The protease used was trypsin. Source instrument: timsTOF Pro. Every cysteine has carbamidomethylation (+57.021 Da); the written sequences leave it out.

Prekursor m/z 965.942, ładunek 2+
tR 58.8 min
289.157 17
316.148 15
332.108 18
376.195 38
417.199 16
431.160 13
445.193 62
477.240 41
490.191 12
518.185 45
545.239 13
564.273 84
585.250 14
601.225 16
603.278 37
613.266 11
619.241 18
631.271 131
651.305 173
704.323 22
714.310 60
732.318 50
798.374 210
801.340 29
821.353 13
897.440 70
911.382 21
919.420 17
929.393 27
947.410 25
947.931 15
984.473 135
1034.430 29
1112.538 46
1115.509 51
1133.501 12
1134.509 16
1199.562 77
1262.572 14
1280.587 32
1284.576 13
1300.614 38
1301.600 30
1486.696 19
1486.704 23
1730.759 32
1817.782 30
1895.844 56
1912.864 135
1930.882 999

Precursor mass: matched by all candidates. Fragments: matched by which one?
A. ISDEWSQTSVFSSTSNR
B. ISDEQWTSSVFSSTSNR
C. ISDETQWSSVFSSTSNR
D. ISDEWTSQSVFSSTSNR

(D)
Ion matches (b and y): 19 for A, 17 for B, 17 for C and 22 for D.

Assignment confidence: 0.99
Annotated peaks:
289.16  y2+
316.15  b3+
332.11  int. SDE
376.20  y3+
417.20  a4+
445.19  b4+
477.24  y4+
518.19  int. SDEW
564.27  y5+
603.28  a5+
613.27  b5-H2O+
631.27  b5+
651.31  y6+
704.32  a6+
714.31  b6-H2O+
732.32  b6+
798.37  y7+
801.34  b7-H2O+
897.44  y8+
919.42  a8+
929.39  b8-H2O+
947.41  b8+
984.47  y9+
1034.43  b9+
1112.54  y10+
1115.51  b10-H2O+
1133.50  b10+
1134.51  b10+ M+1
1199.56  y11+
1262.57  b11-H2O+
1280.59  b11+
1300.61  y12+
1486.70  y13+
1730.76  y15+
1817.78  y16+
1930.88  precursor+